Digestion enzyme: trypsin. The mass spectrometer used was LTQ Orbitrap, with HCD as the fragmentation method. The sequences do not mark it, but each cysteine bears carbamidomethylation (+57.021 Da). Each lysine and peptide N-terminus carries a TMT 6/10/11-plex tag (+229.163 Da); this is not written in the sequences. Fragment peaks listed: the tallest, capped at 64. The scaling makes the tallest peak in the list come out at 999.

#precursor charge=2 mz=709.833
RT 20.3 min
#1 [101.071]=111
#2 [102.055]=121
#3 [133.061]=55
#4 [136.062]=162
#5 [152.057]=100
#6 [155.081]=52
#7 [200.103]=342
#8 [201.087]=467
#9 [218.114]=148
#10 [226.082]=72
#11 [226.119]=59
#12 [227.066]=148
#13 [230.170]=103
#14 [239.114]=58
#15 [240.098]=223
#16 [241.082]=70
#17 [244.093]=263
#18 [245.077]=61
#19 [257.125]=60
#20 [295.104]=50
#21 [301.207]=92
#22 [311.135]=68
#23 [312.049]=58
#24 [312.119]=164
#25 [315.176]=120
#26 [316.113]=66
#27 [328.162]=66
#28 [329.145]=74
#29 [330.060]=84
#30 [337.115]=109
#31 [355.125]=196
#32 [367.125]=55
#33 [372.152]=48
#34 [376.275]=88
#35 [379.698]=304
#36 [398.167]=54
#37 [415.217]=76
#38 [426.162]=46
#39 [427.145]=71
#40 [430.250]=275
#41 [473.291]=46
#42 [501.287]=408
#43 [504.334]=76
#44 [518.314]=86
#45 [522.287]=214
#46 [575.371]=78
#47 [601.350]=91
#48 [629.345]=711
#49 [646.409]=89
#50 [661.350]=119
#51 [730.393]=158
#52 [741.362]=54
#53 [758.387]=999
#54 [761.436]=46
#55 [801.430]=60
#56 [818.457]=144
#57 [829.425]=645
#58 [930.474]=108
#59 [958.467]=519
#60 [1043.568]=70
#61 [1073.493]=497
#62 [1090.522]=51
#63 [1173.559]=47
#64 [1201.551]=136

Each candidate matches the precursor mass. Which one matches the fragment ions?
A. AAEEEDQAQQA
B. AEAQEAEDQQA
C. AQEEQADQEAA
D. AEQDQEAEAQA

The answer is B.

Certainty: 0.99
Fragment assignments:
101.071  Q immonium
102.055  E immonium
200.103  y2-H2O
201.087  y2-NH3
218.114  y2
227.066  internal ED-H2O
230.170  intact tag
244.093  internal DQ
245.077  internal ED
257.125  internal QQ
301.207  b1
316.113  internal AED
328.162  y3-H2O
329.145  y3-NH3
372.152  internal DQQ
430.250  b2
473.291  a3
501.287  b3
601.350  a4
629.345  b4
730.393  a5
741.362  b5-NH3
758.387  b5
801.430  a6
829.425  b6
930.474  a7
958.467  b7
1073.493  b8
1173.559  a9
1201.551  b9